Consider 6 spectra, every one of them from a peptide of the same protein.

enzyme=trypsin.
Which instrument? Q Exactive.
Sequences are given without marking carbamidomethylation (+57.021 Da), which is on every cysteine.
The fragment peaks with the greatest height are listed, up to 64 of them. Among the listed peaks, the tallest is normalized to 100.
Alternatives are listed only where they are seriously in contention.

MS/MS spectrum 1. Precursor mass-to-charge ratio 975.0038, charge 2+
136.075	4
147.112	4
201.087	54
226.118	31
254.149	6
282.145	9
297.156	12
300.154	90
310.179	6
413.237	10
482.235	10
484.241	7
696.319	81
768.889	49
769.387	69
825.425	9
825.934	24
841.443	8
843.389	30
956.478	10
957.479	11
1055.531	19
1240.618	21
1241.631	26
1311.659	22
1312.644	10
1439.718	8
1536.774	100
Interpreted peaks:
y1	147.11
y2	310.18
y4	484.24
y6	696.32
y7	843.39
y8	956.48
y9	1055.53
y11	1240.62
y12	1311.66
y13	1439.72
y14	1536.77
y14 2+	768.89
y15 2+	825.43
b2	201.09
b3	300.15
b4	413.24
b3-H2O	282.15
internal PQ	226.12
internal PQA	297.16
internal PQAGQ	482.24
Imm-Y	136.08
y14 2+ M+1	769.39
y8 M+1	957.48
y11 M+1	1241.63
Candidates, best first:
  EAVLPQAGQVLFPDSSYK (0.99)

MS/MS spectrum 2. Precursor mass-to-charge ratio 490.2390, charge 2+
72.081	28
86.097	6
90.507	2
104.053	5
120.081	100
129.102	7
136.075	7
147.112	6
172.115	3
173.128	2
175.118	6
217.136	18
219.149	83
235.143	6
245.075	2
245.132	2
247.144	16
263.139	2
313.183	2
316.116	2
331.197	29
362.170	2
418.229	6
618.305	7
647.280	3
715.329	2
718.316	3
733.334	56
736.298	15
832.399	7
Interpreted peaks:
y1	147.11
y3	331.20
y4	418.23
y6	618.31
y7	733.33
y8	832.40
b2	247.14
b3	362.17
y1-H2O	129.10
y3-H2O	313.18
y7-H2O	715.33
a2	219.15
internal DE	245.08
internal DEA	316.12
Imm-V	72.08
Imm-F	120.08
Candidates, best first:
  FVDEASPSK (0.99)

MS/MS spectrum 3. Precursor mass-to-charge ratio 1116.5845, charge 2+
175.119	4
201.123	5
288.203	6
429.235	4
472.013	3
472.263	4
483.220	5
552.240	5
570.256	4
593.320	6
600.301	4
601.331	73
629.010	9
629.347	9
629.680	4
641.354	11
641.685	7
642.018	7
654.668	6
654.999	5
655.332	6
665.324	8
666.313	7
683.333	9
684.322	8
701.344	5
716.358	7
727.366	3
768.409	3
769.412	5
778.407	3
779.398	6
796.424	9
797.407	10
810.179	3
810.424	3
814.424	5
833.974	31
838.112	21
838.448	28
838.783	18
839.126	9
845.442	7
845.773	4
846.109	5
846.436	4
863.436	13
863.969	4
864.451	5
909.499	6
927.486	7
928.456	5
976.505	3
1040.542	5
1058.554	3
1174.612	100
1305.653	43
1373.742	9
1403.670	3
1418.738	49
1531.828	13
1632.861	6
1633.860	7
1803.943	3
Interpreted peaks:
y1	175.12
y2	288.20
y5	601.33
y6	716.36
y7	863.44
y8	976.51
y10	1174.61
y11	1305.65
y12	1418.74
y13	1531.83
y14	1632.86
y16	1803.94
b2	201.12
b4	429.24
b6	600.30
b7	701.34
b8	814.42
b10	1058.55
b7-H2O	683.33
b7-NH3	684.32
b8-H2O	796.42
b8-NH3	797.41
b9-H2O	909.50
b10-H2O	1040.54
y14 M+1	1633.86
Candidates, best first:
  LSLDGNTILMPTIFDPSELR (0.99)

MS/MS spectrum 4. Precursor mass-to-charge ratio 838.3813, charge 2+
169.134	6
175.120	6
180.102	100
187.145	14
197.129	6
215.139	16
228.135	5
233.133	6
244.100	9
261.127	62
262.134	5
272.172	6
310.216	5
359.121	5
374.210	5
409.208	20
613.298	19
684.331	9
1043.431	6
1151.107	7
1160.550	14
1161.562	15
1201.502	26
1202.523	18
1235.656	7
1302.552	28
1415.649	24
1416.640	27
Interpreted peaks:
y3	409.21
y5	613.30
y6	684.33
y9	1043.43
y11	1201.50
y12	1302.55
b2	261.13
b3	374.21
b2-CH4SO	197.13
a2	233.13
internal LT-CO	187.15
internal LT	215.14
Candidates, best first:
  LM[Oxidation]LTGTDDEAGFFDK (0.99)

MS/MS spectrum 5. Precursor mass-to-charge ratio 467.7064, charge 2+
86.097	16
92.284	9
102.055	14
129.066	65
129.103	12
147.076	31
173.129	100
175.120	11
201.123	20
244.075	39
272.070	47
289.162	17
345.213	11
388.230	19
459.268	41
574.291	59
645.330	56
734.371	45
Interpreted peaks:
y1	175.12
y2	289.16
y3	388.23
y4	459.27
y5	574.29
y6	645.33
b2-H2O	272.07
a1	102.06
Candidates, best first:
  ECADAVNR (0.99)

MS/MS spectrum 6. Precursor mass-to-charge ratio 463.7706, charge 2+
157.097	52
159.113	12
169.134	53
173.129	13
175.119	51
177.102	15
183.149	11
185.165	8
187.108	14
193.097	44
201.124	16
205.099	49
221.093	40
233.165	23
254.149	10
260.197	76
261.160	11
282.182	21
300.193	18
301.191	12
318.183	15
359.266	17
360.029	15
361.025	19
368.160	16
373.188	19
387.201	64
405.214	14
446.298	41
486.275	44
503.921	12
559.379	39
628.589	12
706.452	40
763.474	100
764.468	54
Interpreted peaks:
y2	260.20
y3	359.27
y4	446.30
y5	559.38
y6	706.45
y7	763.47
b2	221.09
b3	368.16
a2	193.10
internal LSV-H2O	282.18
internal LSV	300.19
internal GFL	318.18
internal GFLS	405.21
Candidates, best first:
  YGFLSVIK (0.99)

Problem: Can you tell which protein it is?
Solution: Acetyl-coa carboxylase (ACC, B5YMF5, Thalassiosira pseudonana).